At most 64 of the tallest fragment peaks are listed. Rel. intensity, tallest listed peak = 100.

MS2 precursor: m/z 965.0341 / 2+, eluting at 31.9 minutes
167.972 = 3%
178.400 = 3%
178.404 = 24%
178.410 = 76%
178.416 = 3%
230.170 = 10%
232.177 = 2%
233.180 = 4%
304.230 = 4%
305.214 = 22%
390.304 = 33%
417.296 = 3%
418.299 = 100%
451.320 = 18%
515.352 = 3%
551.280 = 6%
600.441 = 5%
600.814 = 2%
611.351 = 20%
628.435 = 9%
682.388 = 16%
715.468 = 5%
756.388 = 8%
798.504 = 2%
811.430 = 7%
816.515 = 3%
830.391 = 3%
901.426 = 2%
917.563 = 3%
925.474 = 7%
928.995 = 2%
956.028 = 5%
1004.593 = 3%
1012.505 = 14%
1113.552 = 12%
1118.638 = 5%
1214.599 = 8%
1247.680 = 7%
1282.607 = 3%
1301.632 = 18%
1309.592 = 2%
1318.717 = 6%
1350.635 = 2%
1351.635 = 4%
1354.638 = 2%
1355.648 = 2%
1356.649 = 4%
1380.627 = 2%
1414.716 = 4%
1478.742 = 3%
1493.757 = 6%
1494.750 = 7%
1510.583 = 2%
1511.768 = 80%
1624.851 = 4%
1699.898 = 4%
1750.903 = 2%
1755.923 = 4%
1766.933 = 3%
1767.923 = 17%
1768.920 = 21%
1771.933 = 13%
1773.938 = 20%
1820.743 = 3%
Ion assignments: 451.320: y1 +K[TMTpro], 611.351: y2 +C[Carbamidomethyl], 682.388: y3 +A, 811.430: y4 +E, 925.474: y5 +N, 1012.505: y6 +S, 1113.552: y7 +T, 1214.599: y8 +T, 1301.632: y9 +S, 1414.716: y10 +L, 1511.768: y11 +P, 756.388: y11++, 418.299: b1 +[TMTpro]-L, 515.352: b2 +P, 628.435: b3 +L, 715.468: b4 +S, 816.515: b5 +T, 917.563: b6 +T, 1004.593: b7 +S, 1118.638: b8 +N, 1247.680: b9 +E, 1318.717: b10 +A, 1478.742: b11 +C[Carbamidomethyl], 1493.757: y11-H2O, 1494.750: y11-NH3, 798.504: b5-H2O, 390.304: a1, 600.441: a3, 956.028: precursor-H2O++, 305.214: cleaved tag
Likeliest peptide: [TMTpro]-LPLSTTSNEAC[Carbamidomethyl]K[TMTpro] (99%)
Monoisotopic mass: 1928.0534 Da
Precursor error: +0.1 ppm
Cleavages seen: 11 of 11
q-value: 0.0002
Taxon: Homo sapiens
Precursor neutral mass: 1928.054 Da
Order taken from the database: none

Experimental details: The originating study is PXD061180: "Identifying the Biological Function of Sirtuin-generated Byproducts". organism=Homo sapiens. Sample conditions: strain: HCT116; material: cell lysate; extract: soluble fraction after 48-58 °C heat gradient; multiplexed treatments: water control, O-acetyl-ADP-ribose, ADP-ribose, nicotinamide, NAD, AMP (1 mM each). Protein cleavage by trypsin. Fragment spectra were generated by HCD and measured on Orbitrap Fusion Lumos.